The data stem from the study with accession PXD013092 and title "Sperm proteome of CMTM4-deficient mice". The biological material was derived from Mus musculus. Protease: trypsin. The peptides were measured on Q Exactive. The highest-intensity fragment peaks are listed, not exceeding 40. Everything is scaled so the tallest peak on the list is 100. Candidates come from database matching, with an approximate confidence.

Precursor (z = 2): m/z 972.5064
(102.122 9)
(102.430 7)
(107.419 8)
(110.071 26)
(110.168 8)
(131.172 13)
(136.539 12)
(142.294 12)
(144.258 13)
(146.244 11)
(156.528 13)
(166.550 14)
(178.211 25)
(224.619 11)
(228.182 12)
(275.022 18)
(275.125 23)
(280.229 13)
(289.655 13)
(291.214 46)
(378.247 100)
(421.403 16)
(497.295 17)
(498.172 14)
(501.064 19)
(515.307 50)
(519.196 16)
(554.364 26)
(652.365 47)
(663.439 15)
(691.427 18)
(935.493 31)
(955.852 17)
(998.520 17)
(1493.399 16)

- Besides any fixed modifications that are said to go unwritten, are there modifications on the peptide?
  Yes. Mods: an iTRAQ 4-plex tag on the N-terminus, an iTRAQ 4-plex tag on K1 and an iTRAQ 4-plex tag on K12.

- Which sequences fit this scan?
  (+144.10)-K(+144.10)HHEDEIDHHSK(+144.10) (very strong, 98%)

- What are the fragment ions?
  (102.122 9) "unknown"
(102.430 7) "unknown"
(107.419 8) "unknown"
(110.071 26) "imm(H)"
(110.168 8) "unknown"
(131.172 13) "unknown"
(136.539 12) "unknown"
(142.294 12) "unknown"
(144.258 13) "unknown"
(146.244 11) "unknown"
(156.528 13) "unknown"
(166.550 14) "unknown"
(178.211 25) "unknown"
(224.619 11) "unknown"
(228.182 12) "unknown"
(275.022 18) "unknown"
(275.125 23) "int. HH"
(280.229 13) "unknown"
(289.655 13) "unknown"
(291.214 46) "y1"
(378.247 100) "y2"
(421.403 16) "unknown"
(497.295 17) "y3-H2O"
(498.172 14) "unknown"
(501.064 19) "unknown"
(515.307 50) "y3"
(519.196 16) "int. HHED"
(554.364 26) "b2"
(652.365 47) "y4"
(663.439 15) "a3"
(691.427 18) "b3"
(935.493 31) "b5"
(955.852 17) "unknown"
(998.520 17) "unknown"
(1493.399 16) "unknown"

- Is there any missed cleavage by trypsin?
  1 missed: after K1.

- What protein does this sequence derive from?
  ATPase inhibitor, mitochondrial (Atp5if1, O35143), residues 72 to 83.

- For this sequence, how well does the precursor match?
  The expected m/z is 972.5060, making the error +0.4 ppm.